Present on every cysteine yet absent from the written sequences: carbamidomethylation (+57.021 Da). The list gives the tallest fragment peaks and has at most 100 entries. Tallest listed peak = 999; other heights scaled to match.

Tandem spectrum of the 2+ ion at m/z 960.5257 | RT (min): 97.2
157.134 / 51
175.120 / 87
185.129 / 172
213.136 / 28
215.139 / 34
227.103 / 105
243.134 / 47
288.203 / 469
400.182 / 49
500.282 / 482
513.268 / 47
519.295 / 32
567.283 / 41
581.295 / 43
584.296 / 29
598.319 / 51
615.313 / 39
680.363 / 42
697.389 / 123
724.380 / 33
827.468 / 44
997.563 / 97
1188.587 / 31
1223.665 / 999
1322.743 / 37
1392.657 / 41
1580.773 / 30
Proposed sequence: ALLEGNVPEGLVIDPDLR [near certain, 99%]
Modified residues: none; Chemical formula: C85H142N22O28; Calculated mass: 1919.0364 Da; Mass error: +0.2 ppm; Cleavages seen: 9 of 17; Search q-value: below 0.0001; Measured neutral mass: 1919.037 Da
Marked peaks:
- y1, 175.120
- y2, 288.203
- y4, 500.282
- y5, 615.313
- y7, 827.468
- y9, 997.563
- y11, 1223.665
- y12, 1322.743
- b2, 185.129
- b6, 598.319
- b7, 697.389
- b6-NH3, 581.295
- b7-NH3, 680.363
- a2, 157.134
- int(LE-CO), 215.139
- int(PE), 227.103
- int(LE), 243.134
- int(EGNV), 400.182

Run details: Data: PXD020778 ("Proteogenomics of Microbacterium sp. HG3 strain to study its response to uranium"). In terms of species, the sample is from Microbacterium sp. Sample conditions: strain: HG3. Proteins were subjected to digestion with trypsin. These spectra were measured on Q Exactive HF.